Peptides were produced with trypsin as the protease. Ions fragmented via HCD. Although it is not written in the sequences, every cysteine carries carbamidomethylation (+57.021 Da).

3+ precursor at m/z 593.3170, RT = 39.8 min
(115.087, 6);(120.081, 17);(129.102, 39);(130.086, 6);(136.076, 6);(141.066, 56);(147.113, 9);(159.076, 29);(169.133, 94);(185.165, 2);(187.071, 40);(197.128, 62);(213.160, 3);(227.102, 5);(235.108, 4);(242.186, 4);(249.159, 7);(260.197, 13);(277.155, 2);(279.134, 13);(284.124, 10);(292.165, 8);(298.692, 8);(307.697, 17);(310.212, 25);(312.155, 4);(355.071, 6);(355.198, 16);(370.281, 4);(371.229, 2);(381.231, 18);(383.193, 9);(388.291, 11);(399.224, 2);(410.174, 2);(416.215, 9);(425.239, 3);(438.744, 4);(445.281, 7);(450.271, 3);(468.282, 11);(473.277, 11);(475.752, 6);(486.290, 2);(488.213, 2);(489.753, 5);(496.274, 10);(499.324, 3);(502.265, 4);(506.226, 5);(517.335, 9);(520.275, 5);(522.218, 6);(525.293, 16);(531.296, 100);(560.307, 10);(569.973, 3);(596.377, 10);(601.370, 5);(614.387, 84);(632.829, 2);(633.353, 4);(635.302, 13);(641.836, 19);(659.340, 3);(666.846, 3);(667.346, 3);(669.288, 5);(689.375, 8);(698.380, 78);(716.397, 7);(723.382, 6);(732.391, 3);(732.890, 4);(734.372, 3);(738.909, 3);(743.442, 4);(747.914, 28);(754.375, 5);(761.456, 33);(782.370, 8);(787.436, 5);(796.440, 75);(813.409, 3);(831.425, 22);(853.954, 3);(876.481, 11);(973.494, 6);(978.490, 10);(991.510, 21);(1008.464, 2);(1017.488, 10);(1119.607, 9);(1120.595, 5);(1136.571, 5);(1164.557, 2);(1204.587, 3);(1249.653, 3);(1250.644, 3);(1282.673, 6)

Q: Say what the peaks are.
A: y1 147.113; y2 260.197; y3 388.291; y4 517.335; y5 614.387; y5^2 307.697; y6 761.456; y6^2 381.231; y7 876.481; y7^2 438.744; y8 991.510; y9 1119.607; y9^2 560.307; y10 1282.673; y10^2 641.836; y11^2 698.380; y12^2 747.914; y13^2 796.440; y13^3 531.296; y14^2 853.954; b2 187.071; b3 284.124; b4 383.193; b5 496.274; b6 659.340; b7 787.436; b9 1017.488; b10 1164.557; y1-18 129.102; y1-17 130.086; y2-18 242.186; y3-18 370.281; y4-18 499.324; y5-18 596.377; y5-18^2 298.692; y6-18 743.442; y8-18 973.494; y10-18^2 632.829; y11-18^2 689.375; y12-18^2 738.909; a2 159.076; a4 355.198; a5 468.282; internal PV-28 169.133; internal VL-28 185.165; internal PV 197.128; internal VL 213.160; internal PE 227.102; internal LY-28 249.159; internal LY 277.155; internal YK 292.165; internal PVL 310.212; internal DPV 312.155; internal EKL 371.229; internal DPVL 425.239; internal PVLY 473.277; internal FPEK 502.265; internal KDDF 506.226; internal LYKD 520.275; internal YKDD 522.218; internal PVLYK 601.370; internal PVLYKD 716.397; F immonium 120.081; Y immonium 136.076

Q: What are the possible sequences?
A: ADPVLYKDDFPEKLK - very high, 99%